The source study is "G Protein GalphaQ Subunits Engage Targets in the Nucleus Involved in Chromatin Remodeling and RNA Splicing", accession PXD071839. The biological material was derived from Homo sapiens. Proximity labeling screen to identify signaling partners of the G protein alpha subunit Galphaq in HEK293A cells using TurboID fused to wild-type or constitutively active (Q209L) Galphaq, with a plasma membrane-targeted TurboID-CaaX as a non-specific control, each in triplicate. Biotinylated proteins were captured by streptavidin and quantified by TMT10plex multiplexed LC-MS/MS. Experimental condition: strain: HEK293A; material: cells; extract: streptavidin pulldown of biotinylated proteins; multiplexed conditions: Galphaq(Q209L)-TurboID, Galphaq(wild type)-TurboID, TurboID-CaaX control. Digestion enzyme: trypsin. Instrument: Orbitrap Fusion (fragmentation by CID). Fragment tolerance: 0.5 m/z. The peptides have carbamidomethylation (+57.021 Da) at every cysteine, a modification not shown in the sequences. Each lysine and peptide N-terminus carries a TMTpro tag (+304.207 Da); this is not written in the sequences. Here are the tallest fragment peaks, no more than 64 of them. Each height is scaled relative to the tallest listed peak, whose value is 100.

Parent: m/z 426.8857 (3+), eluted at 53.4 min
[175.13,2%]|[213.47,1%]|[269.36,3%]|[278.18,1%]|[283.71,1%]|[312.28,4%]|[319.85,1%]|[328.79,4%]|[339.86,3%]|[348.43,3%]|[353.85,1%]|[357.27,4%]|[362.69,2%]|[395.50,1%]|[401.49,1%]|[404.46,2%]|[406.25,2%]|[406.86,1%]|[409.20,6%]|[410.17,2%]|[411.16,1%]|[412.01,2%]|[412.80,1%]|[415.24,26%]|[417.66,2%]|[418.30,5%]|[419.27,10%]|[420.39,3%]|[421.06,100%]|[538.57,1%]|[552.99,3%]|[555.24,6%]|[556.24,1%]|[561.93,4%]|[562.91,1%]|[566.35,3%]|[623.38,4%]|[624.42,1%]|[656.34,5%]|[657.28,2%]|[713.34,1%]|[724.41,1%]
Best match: NFGTENHR - 99%
Modified residues: only the fixed ones
Chemical formula: C48[13C]7H84N16[15N]2O17
Theoretical neutral mass: 1277.6437 Da
Mass error: -6.6 ppm
Intensity explained: 72%
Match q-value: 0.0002
From protein: Rapamycin-insensitive companion of mTOR (RICTOR, Q6R327)
Location: 1188-1195
Peak assignments: y1 175.13; y2 312.28; y5^2 328.79; y6^2 357.27; b4^2 362.69; y3-NH3 409.20; y3-NH3 13C 410.17; b5-H2O^2 418.30; b1 419.27; b1 13C 420.39; p-H2O^3 421.06; b7^2 552.99; y4 555.24; y4 13C 556.24; b2 566.35; b3 623.38; b3 13C 624.42; y5 656.34; y5 13C 657.28